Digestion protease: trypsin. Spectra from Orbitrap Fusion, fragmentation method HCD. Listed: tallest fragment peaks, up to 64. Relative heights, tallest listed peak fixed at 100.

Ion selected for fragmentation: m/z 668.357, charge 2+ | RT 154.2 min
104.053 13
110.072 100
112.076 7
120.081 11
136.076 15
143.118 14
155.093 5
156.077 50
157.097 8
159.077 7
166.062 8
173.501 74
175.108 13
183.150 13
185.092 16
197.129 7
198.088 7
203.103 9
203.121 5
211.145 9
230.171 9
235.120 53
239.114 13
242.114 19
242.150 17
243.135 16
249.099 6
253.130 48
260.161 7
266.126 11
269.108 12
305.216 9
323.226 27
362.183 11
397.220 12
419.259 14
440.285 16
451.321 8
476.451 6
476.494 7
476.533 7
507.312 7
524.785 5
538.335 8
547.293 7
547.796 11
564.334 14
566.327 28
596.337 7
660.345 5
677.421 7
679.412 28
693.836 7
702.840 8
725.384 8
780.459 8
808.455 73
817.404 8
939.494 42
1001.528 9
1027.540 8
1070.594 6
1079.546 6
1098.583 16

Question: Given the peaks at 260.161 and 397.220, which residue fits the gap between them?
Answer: The gap amounts to 137.059; the matching residue is histidine (H) at residue mass 137.059.

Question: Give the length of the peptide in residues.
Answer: Length: 8 residues.

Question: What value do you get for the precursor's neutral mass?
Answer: The m/z less the proton mass (1.00728), all multiplied by 2, is 1334.699 Da.

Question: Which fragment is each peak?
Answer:
110.072  Imm-H
808.455  b4
939.494  b5
679.412  b3
566.327  b2
242.150  y2-H2O
243.135  y2-NH3
419.259  b1
104.053  Imm-M
397.220  y3
120.081  Imm-F
305.216  cleaved tag
538.335  a2
780.459  a4
260.161  y2

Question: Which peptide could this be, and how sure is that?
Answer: [+304.2071]-NFLEMHQL, probability 99%